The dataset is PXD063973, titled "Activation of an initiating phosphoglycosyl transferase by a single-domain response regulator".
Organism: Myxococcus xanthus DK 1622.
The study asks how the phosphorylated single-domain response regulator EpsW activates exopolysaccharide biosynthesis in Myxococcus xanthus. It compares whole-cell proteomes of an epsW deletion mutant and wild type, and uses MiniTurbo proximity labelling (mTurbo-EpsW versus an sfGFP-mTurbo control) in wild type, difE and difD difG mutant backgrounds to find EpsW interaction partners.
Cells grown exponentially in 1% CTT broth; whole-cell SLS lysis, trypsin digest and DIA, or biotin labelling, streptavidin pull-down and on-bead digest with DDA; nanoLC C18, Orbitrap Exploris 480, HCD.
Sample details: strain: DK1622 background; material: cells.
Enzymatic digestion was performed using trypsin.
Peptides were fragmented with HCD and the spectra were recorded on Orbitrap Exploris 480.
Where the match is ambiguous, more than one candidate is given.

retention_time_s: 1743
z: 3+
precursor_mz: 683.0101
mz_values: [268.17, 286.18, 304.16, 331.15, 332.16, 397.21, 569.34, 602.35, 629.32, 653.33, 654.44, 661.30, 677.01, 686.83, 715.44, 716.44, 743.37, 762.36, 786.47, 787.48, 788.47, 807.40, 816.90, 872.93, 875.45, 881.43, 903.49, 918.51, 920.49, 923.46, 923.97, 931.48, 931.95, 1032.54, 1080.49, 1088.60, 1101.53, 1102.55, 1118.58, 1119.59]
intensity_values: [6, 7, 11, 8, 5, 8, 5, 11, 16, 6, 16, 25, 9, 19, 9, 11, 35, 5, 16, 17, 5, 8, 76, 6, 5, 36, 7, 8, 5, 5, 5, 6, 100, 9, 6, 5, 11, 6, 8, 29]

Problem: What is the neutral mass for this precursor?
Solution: A neutral mass of 2046.008 Da follows from (m/z − 1.00728) × 3.

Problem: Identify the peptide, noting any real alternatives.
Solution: ALTEFLDRPELTPMEER
Estimated confidence: 0.99

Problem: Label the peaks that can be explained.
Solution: b3-H2O 268.17; b3 286.18; y2 304.16; y5++ 331.15; b4-H2O 397.21; y10++ 629.32; y5 661.30; parent-H2O+++ 677.01; y11++ 686.83; y12++ 743.37; y13++ 816.90; y14++ 881.43; y15++ 931.95; y9 1101.53

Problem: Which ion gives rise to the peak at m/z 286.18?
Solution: m/z 286.18 corresponds to b3, i.e. the first 3 residues (ALT), charge 1+.

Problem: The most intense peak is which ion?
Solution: At m/z 931.95: y15++, corresponding to the last 15 residues (TEFLDRPELTPMEER), charge 2+.

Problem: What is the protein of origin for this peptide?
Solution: ATP-dependent metalloprotease, FtsH family (MXAN_2898, Q1D8B4), residues 500 to 516.